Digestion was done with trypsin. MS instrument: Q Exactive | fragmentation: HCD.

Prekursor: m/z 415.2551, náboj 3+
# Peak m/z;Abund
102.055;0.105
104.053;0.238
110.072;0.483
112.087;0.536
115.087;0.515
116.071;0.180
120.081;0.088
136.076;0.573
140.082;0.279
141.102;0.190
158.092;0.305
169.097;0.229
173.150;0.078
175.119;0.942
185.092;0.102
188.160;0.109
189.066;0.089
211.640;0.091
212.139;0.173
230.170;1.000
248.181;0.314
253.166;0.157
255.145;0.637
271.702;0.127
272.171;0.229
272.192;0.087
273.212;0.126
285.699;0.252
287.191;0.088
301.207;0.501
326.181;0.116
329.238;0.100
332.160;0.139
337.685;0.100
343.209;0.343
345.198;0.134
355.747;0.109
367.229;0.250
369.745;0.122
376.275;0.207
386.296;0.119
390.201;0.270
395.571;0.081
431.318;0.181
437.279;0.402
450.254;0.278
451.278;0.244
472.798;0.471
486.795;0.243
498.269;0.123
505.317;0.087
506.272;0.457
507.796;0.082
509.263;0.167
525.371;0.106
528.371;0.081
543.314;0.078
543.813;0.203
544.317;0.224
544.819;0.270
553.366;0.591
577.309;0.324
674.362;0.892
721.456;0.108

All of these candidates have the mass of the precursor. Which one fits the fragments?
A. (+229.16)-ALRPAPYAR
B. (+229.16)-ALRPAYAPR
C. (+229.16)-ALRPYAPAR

Select B ((+229.16)-ALRPAYAPR). Match counts for b and y ions: 8 for A, 12 for B and 8 for C.

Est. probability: 99%
Explained peaks: 230.170 cleaved tag; 175.119 y1; 674.362 y6; 255.145 y2-NH3; 553.366 b3-NH3; 136.076 Y immonium; 112.087 R-NH3 immonium; 301.207 b1; 506.272 y4; 343.209 y3; 577.309 y5; 158.092 y1-NH3; 285.699 b3(2+); 451.278 b6(2+); 486.795 b7(2+); 272.171 y2; 169.097 int(PA); 141.102 int(PA-CO); 332.160 int(PAY); 273.212 a1; 369.745 b5(2+); 386.296 a2; 326.181 y3-NH3; 721.456 b5-NH3; 337.685 y6(2+)